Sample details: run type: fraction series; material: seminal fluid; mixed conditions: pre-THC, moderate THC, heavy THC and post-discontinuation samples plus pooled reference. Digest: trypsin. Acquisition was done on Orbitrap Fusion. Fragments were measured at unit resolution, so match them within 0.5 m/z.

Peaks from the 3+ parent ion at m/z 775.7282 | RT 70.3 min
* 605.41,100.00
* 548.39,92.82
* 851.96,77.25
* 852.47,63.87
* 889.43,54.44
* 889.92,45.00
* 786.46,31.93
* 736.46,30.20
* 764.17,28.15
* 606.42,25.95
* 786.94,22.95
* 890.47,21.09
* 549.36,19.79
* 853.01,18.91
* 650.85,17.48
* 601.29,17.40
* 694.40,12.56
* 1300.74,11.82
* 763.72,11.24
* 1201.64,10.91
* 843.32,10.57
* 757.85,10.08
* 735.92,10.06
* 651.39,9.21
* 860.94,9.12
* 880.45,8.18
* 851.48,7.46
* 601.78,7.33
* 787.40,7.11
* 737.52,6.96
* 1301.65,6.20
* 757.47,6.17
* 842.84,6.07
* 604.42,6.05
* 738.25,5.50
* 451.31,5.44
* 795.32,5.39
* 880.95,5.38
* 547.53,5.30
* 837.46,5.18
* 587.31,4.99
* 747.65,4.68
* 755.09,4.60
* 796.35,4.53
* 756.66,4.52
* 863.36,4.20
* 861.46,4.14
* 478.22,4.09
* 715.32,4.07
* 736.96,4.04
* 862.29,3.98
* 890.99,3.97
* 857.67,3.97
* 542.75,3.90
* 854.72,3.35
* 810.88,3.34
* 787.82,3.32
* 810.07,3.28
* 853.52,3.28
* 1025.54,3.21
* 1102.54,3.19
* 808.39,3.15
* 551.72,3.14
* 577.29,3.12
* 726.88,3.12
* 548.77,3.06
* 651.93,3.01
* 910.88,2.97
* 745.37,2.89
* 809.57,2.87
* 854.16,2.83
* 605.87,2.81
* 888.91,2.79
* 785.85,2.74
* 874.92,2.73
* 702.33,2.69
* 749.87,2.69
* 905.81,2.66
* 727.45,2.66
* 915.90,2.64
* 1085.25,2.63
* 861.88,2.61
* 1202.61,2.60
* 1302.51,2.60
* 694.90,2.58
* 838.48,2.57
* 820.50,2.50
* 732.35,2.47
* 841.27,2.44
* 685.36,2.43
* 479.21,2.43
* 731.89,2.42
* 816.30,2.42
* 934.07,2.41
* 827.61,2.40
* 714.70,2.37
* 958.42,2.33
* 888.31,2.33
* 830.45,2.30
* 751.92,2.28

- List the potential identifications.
  [TMTpro]-SQDC[Carbamidomethyl]YSGVVSTTMGPK[TMTpro]
Assignment confidence: 99%

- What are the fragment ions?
  451.31 (y1), 548.39 (y2), 605.41 (y3), 736.46 (y4), 837.46 (y5), 1025.54 (y7), 958.42 (b5), 1102.54 (b7), 1201.64 (b8), 601.29 (b8^2+), 1300.74 (b9), 650.85 (b9^2+), 694.40 (b10^2+), 860.94 (b13^2+), 889.43 (b14^2+), 735.92 (b11-H2O^2+), 786.46 (b12-H2O^2+), 851.96 (b13-H2O^2+), 880.45 (b14-H2O^2+), 838.48 (y5 isotope), 1202.61 (b8 isotope), 1301.65 (b9 isotope)

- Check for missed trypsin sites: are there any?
  None present.

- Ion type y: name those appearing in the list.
  y1, y2, y3, y4, y5 and y7.

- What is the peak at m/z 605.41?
  The annotation at m/z 605.41 is y3, which stands for the last 3 residues (GPK), charge 1+.